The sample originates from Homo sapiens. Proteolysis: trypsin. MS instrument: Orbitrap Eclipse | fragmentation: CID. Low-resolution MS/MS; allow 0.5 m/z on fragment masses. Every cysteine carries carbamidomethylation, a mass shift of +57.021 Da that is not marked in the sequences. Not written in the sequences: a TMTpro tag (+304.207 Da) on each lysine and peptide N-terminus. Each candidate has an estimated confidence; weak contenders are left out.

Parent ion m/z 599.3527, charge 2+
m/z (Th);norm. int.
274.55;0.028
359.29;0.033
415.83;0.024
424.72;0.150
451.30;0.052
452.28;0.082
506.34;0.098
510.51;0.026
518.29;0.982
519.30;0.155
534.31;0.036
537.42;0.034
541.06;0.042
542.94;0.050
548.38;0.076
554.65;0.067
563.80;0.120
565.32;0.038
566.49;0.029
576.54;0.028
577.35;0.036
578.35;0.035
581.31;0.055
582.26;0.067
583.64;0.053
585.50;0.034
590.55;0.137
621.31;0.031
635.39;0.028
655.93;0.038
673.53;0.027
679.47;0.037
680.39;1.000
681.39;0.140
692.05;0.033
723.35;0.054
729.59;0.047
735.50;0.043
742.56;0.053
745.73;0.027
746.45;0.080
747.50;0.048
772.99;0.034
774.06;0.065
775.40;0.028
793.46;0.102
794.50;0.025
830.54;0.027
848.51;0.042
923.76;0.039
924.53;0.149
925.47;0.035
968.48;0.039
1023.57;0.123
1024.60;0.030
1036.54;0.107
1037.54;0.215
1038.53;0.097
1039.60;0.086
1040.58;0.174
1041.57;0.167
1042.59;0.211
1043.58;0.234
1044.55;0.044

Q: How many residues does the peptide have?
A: It has 7 residues.

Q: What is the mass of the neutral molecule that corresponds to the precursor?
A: 1196.691 Da, calculated as (m/z − 1.00728) × 2.

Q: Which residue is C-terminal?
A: It is arginine (R).

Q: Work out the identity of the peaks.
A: 518.29 is y4 | 746.45 is y6 +ID | 452.28 is b1 +F | 565.32 is b2 +I | 680.39 is b3 +D | 793.46 is b4 +L | 924.53 is b5 +M | 1023.57 is b6 +V | 775.40 is b4-H2O | 537.42 is a2 | 590.55 is parent-H2O++ | 519.30 is y4 iso1 | 681.39 is b3 iso1 | 747.50 is y6 iso1 | 794.50 is b4 iso1 | 925.47 is b5 iso1 | 1024.60 is b6 iso1

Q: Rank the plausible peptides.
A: FIDLMVR [secure]

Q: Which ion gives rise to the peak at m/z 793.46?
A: At m/z 793.46: b4, corresponding to the first 4 residues (FIDL), charge 1+.

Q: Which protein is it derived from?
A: Synaptic vesicle membrane protein VAT-1 homolog-like (VAT1L, Q9HCJ6), residues 82 to 88.

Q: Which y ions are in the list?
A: y4 and y6.

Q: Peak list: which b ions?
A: b1, b2, b3, b4, b5 and b6.